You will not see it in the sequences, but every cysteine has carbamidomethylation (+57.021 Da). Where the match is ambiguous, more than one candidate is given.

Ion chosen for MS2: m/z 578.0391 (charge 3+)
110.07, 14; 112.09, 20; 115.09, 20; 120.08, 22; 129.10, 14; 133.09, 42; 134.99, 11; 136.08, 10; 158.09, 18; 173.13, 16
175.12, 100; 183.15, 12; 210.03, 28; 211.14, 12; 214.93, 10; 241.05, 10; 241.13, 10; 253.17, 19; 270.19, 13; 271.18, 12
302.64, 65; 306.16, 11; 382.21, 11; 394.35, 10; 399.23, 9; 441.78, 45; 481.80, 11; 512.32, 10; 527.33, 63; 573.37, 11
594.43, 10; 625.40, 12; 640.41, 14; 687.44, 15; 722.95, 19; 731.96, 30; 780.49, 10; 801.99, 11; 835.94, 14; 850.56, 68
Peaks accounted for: {"112.09": "immonium R-NH3", "158.09": "y(1)-NH3", "175.12": "y(1)", "183.15": "internal PL-CO", "211.14": "internal PL", "253.17": "b(2)-NH3", "270.19": "b(2)", "271.18": "y(2)-NH3", "382.21": "b(3)-NH3", "399.23": "b(3)", "441.78": "b(7)++", "481.80": "b(8)-NH3++", "512.32": "b(4)", "527.33": "y(5)", "625.40": "b(5)", "640.41": "y(6)", "687.44": "b(12)++", "722.95": "b(13)++", "731.96": "y(13)++", "850.56": "y(8)"}
Peptide candidates: {"IRELITRPLLPAALR": "99%"}
Mods: none; Formula: C79H142N24O19; Theoretical neutral mass: 1731.0883 Da; Precursor error: +4.1 ppm; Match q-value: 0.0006; Protein's organism: Brachypodium distachyon

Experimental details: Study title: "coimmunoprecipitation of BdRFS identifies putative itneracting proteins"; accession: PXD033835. The sample is from Brachypodium distachyon. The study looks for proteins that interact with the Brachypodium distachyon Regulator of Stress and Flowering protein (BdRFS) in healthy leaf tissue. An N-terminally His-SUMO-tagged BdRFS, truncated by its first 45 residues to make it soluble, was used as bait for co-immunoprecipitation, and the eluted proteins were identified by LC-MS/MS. Sample conditions: material: leaf; health: healthy; extract: co-immunoprecipitation eluate, in-gel trypsin digest. The enzyme used for digestion was trypsin. Acquisition: HCD on Q Exactive HF.